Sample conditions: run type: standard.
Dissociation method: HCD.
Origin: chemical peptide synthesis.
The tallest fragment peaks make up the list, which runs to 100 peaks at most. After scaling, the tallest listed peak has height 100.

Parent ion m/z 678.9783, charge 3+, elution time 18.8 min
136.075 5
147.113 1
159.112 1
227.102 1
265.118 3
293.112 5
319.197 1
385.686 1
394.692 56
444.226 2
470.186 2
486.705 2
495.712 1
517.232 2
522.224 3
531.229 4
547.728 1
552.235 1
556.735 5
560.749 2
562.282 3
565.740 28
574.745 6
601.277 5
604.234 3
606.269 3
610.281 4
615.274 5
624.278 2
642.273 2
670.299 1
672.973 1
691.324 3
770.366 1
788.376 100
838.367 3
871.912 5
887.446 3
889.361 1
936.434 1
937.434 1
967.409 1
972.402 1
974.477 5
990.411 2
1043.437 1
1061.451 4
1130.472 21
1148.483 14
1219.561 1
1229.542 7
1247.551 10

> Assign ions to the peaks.
788.376	y7
394.692	y7(2+)
565.740	b11-H2O(2+)
1130.472	b11-H2O
1148.483	b11
1247.551	b12
1229.542	b12-H2O
574.745	b11(2+)
871.912	y17(2+)
615.274	b12-H2O(2+)
136.075	imm Y
974.477	y9
293.112	b2
1061.451	b10
531.229	b10(2+)
265.118	a2
691.324	y6
522.224	b10-H2O(2+)
562.282	y5
887.446	y8
604.234	b5
444.226	y8(2+)
990.411	b9
470.186	int(PEQD)
624.278	b12(2+)
486.705	b9-H2O(2+)
642.273	int(PEQDTA)
972.402	b9-H2O
770.366	y7-H2O
319.197	y3
936.434	y18(2+)
889.361	b8
495.712	b9(2+)
1043.437	b10-H2O
1219.561	a12
227.102	int(PE)
385.686	y7-H2O(2+)
672.973	prec-H2O(3+)
147.113	y1

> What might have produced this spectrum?
YESSHPTSTASVPEQDTAK
Conf.: 0.99